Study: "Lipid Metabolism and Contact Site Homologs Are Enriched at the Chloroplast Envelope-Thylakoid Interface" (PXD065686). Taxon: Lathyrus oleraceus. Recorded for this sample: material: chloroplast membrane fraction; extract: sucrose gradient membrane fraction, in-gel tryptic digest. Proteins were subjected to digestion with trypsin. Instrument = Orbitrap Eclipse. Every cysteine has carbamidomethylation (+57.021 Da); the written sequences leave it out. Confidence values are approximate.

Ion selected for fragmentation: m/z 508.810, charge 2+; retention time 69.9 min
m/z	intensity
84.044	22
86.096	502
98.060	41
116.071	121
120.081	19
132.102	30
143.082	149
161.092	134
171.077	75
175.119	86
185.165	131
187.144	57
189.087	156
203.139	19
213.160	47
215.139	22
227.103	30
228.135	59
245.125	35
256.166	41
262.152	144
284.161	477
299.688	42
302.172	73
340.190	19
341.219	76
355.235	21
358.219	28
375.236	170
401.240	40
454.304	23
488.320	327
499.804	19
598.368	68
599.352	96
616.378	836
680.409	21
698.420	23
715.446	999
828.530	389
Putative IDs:
1) STIVQLLSR, 0.99
Modifications: none
Formula: C44H81N13O14
Monoisotopic mass: 1015.6026 Da
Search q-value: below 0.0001
Taxon: Pisum sativum
Stretches of unproven order: S1-T2
Ions assigned:
y1: 175.12
y2: 262.15
y3: 375.24
y4: 488.32
y5: 616.38
y6: 715.45
y7: 828.53
b2: 189.09
b3: 302.17
b4: 401.24
y2-NH3: 245.13
y5-H2O: 598.37
y5-NH3: 599.35
y5-H2O++: 299.69
y6-NH3: 698.42
b2-H2O: 171.08
b3-H2O: 284.16
a2: 161.09
p-H2O++: 499.80
int. IV-CO: 185.17
int. TI-CO: 187.14
int. IV: 213.16
int. TI: 215.14
int. VQ: 228.14
int. IVQ: 341.22
int. QLL: 355.24
int. IVQL: 454.30
immonium Q-NH3: 84.04
immonium L/I: 86.10